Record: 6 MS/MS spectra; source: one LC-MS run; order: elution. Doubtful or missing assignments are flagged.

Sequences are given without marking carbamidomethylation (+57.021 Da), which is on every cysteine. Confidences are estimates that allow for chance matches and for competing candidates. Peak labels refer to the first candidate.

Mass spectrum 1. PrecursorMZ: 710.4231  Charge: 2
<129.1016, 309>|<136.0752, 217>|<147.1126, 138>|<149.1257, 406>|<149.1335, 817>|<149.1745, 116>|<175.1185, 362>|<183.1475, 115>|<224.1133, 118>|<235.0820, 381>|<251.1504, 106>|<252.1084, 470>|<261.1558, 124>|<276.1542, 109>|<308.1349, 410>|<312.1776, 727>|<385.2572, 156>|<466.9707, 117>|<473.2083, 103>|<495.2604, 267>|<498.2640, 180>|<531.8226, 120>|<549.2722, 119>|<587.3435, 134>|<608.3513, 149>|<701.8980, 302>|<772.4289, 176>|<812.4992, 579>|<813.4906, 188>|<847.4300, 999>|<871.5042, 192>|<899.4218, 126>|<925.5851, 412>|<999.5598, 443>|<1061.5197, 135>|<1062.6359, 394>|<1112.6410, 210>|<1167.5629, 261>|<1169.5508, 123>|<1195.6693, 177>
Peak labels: y_1 = 175.1185, y_3 = 385.2572, b_4 = 495.2604, y_9 2+ = 531.8226, y_10-NH3 2+ = 587.3435, b_5 = 608.3513, p-NH3 2+ = 701.8980, y_7 = 812.4992, y_8 = 925.5851, y_9 = 1062.6359
Interpretation: KTQHLSLQVPLR
Confidence: probable
Mass error: -2.9 ppm
Intensity explained: 26%
Stretches of unproven order: K1-Q3, S6-V9, P10-L11

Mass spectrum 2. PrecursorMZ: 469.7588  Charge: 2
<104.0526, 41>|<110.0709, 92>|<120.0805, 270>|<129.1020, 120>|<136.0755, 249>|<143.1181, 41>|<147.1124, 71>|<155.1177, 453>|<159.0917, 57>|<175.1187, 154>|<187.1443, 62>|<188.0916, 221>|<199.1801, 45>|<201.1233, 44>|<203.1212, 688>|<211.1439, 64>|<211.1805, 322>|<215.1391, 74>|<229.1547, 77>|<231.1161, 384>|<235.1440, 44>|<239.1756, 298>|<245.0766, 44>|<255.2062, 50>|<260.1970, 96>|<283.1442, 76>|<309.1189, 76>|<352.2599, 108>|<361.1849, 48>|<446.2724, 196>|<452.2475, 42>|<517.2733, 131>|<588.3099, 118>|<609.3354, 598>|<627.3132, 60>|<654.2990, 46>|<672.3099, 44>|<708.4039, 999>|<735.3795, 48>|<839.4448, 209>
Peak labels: Imm-M = 104.0526, Imm-Y = 136.0755, y_1 = 175.1187, a_2 = 203.1212, b_2 = 231.1161, y_4 = 446.2724, y_5 = 609.3354, y_6 = 708.4039, y_7 = 839.4448
Interpretation: VMVYSALR
Confidence: secure
Mass error: -2.6 ppm
Intensity explained: 51%
Stretches of unproven order: S5-L7

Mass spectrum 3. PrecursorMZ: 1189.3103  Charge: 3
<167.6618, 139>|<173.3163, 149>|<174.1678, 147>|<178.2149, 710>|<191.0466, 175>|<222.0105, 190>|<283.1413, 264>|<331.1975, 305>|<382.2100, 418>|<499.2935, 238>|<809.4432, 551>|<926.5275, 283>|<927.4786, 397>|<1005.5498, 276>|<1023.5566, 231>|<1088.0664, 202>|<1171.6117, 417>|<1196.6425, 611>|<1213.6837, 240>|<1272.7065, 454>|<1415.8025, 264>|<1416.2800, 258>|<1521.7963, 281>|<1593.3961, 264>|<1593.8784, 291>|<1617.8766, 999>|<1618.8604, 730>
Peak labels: internal-PAN = 283.1413, y_3 = 331.1975, b_4 = 382.2100, y_5 = 499.2935, y_17 2+ = 809.4432, b_11-H2O = 1005.5498, b_11 = 1023.5566, y_12 = 1196.6425, y_17 = 1617.8766
Interpretation: VPANPASVSTVPSKLPTSSKPPGAVPSNALTNPAPSK
Confidence: uncertain

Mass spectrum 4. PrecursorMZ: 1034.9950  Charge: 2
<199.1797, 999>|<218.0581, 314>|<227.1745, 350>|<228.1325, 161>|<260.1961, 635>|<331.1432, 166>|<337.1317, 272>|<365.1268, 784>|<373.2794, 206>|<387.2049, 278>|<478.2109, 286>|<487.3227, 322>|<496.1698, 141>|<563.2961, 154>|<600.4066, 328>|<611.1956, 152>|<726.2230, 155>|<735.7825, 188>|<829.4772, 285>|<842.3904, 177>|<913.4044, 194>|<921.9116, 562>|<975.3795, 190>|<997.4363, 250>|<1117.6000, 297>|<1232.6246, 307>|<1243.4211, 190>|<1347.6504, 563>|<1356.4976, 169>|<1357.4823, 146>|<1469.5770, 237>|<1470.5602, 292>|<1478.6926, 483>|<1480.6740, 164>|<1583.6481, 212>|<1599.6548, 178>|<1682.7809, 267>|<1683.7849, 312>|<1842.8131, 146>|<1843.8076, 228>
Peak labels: a_2 = 199.1797, internal-CG = 218.0581, b_2 = 227.1745, internal-IN = 228.1325, y_2 = 260.1961, internal-ICG = 331.1432, internal-CGF = 365.1268, y_3 = 373.2794, b_3 = 387.2049, internal-ICGF = 478.2109, y_4 = 487.3227, internal-CGFM = 496.1698, y_5 = 600.4066, y_7 = 829.4772, y_15-NH3 2+ = 913.4044, y_15 2+ = 921.9116, y_9 = 1117.6000, y_10 = 1232.6246, y_11 = 1347.6504, b_12 = 1469.5770, y_12 = 1478.6926, y_14 = 1682.7809, y_14 M+1 = 1683.7849, y_15 = 1842.8131, y_15 M+1 = 1843.8076
Interpretation: LICGFMDDCKNDINILK
Confidence: secure
Mass error: -1.8 ppm
Intensity explained: 75%
Stretches of unproven order: G4-F5, C9-K10, N11-D12, L16-K17

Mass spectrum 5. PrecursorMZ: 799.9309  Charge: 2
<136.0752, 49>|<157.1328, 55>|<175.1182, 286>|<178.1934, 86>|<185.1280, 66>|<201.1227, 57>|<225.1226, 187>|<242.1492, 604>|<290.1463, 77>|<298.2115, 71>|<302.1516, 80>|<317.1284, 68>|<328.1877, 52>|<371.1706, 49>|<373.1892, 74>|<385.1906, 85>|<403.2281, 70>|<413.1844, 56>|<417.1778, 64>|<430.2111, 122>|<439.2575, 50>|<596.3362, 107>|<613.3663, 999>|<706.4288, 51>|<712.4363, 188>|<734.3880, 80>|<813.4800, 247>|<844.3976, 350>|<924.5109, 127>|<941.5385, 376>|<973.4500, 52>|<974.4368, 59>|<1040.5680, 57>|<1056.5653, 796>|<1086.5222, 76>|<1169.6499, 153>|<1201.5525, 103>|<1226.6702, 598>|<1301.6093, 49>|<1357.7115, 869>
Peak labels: y_1 = 175.1182, internal-TV = 201.1227, b_2-NH3 = 225.1226, b_2 = 242.1492, y_2 = 290.1463, internal-MGI = 302.1516, internal-QMG = 317.1284, b_3 = 373.1892, y_3 = 403.2281, b_4-NH3 = 413.1844, internal-MGID = 417.1778, b_4 = 430.2111, y_5-NH3 = 596.3362, y_5 = 613.3663, y_6 = 712.4363, y_13-H2O 2+ = 734.3880, y_7 = 813.4800, y_8-NH3 = 924.5109, y_8 = 941.5385, y_9 = 1056.5653, y_10 = 1169.6499, y_11 = 1226.6702, y_12 = 1357.7115
Interpretation: IQMGIDQTVPLLDR
Confidence: secure
Mass error: -1.6 ppm
Intensity explained: 82%
Stretches of unproven order: I1-Q2, P10-L11

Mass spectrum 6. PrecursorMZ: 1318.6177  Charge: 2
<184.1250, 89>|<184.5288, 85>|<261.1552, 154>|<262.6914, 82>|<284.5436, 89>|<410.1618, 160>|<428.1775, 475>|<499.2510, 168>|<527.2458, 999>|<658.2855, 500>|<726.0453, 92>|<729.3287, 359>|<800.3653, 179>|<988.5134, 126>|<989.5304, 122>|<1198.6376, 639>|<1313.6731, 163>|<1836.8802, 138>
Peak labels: y_2 = 261.1552, b_4-H2O = 410.1618, b_4 = 428.1775, a_5 = 499.2510, b_5 = 527.2458, b_6 = 658.2855, b_7 = 729.3287, b_8 = 800.3653, y_8 = 988.5134, y_10 = 1198.6376, y_11 = 1313.6731, y_16 = 1836.8802
Interpretation: [Gln->pyro-Glu]-QSTQVMAASMSAFDPLKNQDEINK
Confidence: probable
Mass error: -1.9 ppm
Intensity explained: 88%
Stretches of unproven order: Q1-Q4, S9-F13, P15-L16, K17-I22, N23-K24

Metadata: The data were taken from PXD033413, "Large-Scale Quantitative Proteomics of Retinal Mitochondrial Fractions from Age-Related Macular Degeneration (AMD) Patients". Taxon: Homo sapiens. The peptides result from digestion with trypsin. Analysis was carried out on Orbitrap Fusion Lumos.